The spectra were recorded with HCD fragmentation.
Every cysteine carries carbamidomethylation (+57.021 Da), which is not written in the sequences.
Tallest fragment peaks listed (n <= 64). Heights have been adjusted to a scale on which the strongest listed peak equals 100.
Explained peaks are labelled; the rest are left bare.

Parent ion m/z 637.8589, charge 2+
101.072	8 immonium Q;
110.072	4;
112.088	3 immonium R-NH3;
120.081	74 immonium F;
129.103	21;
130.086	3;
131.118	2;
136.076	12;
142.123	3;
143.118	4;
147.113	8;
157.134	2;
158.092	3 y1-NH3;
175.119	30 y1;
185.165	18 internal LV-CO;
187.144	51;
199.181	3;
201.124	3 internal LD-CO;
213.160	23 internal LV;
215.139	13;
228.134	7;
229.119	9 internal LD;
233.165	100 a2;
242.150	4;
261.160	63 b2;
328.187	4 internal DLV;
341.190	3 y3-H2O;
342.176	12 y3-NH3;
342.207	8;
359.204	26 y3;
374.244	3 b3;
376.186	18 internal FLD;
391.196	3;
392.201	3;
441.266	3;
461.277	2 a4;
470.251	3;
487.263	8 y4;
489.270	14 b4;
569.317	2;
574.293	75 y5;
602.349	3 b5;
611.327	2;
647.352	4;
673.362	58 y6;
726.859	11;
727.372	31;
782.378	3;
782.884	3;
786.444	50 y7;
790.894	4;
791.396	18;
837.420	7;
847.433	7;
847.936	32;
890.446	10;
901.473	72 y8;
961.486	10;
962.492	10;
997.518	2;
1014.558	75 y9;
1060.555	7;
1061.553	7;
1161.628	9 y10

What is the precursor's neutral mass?
Using (m/z − 1.00728) × 2, the mass is 1273.703 Da.

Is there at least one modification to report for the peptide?
No modification to report.

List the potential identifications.
LFLDLVSQPSR - 99%

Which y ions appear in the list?
y1, y3, y4, y5, y6, y7, y8, y9 and y10.